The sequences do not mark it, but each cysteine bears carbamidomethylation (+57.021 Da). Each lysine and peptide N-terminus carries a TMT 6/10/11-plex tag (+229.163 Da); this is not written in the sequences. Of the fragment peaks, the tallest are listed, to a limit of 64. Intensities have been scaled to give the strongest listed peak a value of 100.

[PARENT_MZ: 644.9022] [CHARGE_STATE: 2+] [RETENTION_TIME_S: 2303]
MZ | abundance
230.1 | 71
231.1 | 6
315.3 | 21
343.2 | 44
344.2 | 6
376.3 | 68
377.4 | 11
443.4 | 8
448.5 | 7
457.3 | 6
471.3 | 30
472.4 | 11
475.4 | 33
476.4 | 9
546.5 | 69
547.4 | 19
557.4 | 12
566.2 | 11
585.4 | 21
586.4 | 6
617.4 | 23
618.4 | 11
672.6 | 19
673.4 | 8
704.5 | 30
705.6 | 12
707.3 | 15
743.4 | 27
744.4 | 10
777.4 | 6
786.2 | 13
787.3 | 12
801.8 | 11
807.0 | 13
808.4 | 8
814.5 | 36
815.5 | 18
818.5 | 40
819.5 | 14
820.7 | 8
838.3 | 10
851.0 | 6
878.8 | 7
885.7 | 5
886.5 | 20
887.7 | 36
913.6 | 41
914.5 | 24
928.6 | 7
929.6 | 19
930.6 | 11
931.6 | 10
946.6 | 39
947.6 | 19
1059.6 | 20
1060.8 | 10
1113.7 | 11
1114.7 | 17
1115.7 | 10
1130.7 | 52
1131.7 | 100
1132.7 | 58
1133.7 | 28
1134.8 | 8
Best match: LQNSAAVK
Confidence: 99%
PTMs: only the fixed ones
Matched intensity: 55%
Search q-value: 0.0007
From protein: Uncharacterized protein (PCAL00307_LOCUS6637, A0A7S4E5T7)
Protein positions: 184-191
Organism: Pelagomonas calceolata
What each peak is:
m/z 315.3: a_1
m/z 343.2: b_1
m/z 376.3: y_1
m/z 377.4: y_1 13C
m/z 443.4: a_2
m/z 457.3: y_2-H2O
m/z 471.3: b_2
m/z 472.4: b_2 13C
m/z 475.4: y_2
m/z 476.4: y_2 13C
m/z 546.5: y_3
m/z 547.4: y_3 13C
m/z 557.4: a_3
m/z 585.4: b_3
m/z 586.4: b_3 13C
m/z 617.4: y_4
m/z 618.4: y_4 13C
m/z 704.5: y_5
m/z 705.6: y_5 13C
m/z 743.4: b_5
m/z 744.4: b_5 13C
m/z 814.5: b_6
m/z 815.5: b_6 13C
m/z 818.5: y_6
m/z 819.5: y_6 13C
m/z 913.6: b_7
m/z 914.5: b_7 13C
m/z 928.6: y_7-H2O
m/z 929.6: y_7-NH3
m/z 930.6: y_7-NH3 13C
m/z 946.6: y_7
m/z 947.6: y_7 13C

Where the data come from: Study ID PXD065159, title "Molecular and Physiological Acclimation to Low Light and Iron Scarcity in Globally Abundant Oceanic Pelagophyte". The origin of the sample is Pelagomonas calceolata. Experimental condition: strain: CCMP1756; material: cells; medium: Aquil synthetic seawater; mixed conditions: iron replete, deplete and resupply at high and low light, day and night, plus pooled reference; fraction: 3. Proteins were cut into peptides with trypsin. Which instrument and fragmentation? LTQ Orbitrap Velos and CID. Fragment masses are of low resolution, good to about 0.5 m/z.